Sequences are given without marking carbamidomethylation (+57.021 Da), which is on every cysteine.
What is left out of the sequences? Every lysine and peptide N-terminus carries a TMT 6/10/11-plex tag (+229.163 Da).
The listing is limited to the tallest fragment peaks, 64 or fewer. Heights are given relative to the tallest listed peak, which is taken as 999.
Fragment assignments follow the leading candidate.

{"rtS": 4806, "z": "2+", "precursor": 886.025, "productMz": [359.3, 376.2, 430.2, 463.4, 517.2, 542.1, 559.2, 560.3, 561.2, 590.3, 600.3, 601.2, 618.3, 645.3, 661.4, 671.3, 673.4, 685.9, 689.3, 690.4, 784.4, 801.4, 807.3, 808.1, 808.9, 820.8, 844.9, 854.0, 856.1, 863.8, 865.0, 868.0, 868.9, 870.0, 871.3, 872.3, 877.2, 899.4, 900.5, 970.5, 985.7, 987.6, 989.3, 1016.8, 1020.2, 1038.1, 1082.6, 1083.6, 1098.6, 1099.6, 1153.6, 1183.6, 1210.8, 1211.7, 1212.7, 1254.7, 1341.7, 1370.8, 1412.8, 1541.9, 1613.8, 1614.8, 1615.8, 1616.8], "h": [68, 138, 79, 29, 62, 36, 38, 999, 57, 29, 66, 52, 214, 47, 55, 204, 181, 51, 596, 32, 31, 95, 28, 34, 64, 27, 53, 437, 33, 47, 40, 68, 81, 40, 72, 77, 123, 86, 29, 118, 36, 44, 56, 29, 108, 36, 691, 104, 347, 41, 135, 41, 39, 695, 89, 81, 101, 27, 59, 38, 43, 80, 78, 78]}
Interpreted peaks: {"376.2": "y1+ +K", "463.4": "y2+ +S", "560.3": "y3+ +P", "673.4": "y4+ +I", "801.4": "y5+ +Q", "985.7": "y7+ +LA", "1082.6": "y8+ +P", "1153.6": "y9+ +A", "1254.7": "y10+ +T", "1341.7": "y11+ +S", "1412.8": "y12+ +A", "430.2": "b2+ +EA", "517.2": "b3+ +S", "618.3": "b4+ +T", "689.3": "b5+ +A", "899.4": "b7+ +PL", "970.5": "b8+ +A", "1098.6": "b9+ +Q", "1211.7": "b10+ +I", "784.4": "y5-NH3+", "600.3": "b4-H2O+", "671.3": "b5-H2O+", "590.3": "a4+", "661.4": "a5+", "877.2": "p-H2O++", "561.2": "y3+ 13C", "690.4": "b5+ 13C", "900.5": "b7+ 13C", "1083.6": "y8+ 13C", "1099.6": "b9+ 13C", "1212.7": "b10+ 13C"}
Sequence: EASTAPLAQIPSK
Confidence in the match: 0.99
Mods: only the fixed ones | Molecular formula: C73[13C]8H137N17[15N]2O24 | Explained intensity: 73% | Bond coverage: 12 of 12 | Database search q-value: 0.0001 | Protein: Long-chain fatty acid transport protein 1 (SLC27A1, Q6PCB7) | Residues: 226-238 | Neutral mass: 1770.035 Da | Order not fixed by the main ion series: none

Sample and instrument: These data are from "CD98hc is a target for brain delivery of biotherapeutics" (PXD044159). The sample is from Homo sapiens. Digest: trypsin. MS/MS on Orbitrap Fusion, fragmentation by CID. MS2 resolution: low (0.5 m/z tolerance).